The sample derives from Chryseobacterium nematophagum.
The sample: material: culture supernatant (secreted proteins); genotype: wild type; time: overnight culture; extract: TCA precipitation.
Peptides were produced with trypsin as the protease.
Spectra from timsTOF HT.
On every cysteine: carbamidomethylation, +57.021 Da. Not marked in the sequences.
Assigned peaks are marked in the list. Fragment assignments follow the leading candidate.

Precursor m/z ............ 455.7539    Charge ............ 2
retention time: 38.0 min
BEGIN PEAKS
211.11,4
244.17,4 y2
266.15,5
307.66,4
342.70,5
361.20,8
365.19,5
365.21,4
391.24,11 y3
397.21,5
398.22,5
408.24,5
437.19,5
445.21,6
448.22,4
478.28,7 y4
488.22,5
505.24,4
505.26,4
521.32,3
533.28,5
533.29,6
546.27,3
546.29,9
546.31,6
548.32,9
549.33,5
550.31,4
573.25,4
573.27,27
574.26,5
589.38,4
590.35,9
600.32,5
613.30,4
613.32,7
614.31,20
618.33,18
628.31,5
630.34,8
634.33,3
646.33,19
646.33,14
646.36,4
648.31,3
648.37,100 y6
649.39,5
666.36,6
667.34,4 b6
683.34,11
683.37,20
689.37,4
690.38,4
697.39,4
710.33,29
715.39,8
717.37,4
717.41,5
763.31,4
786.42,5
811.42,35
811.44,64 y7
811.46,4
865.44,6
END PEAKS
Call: VYGISFPK
Est. probability: 99%
Alternative assignments: none
Modified residues: none | Molecular formula: C45H67N9O11 | Theoretical neutral mass: 909.4960 Da | Intensity explained: 30% | Backbone bonds with an ion: 5 of 7 | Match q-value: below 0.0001 | Protein match: Threonine--tRNA ligase (thrS, A0A3M7LC46) | Protein positions: 215-222 | Organism: Chryseobacterium nematophagum | Measured neutral mass: 909.493 Da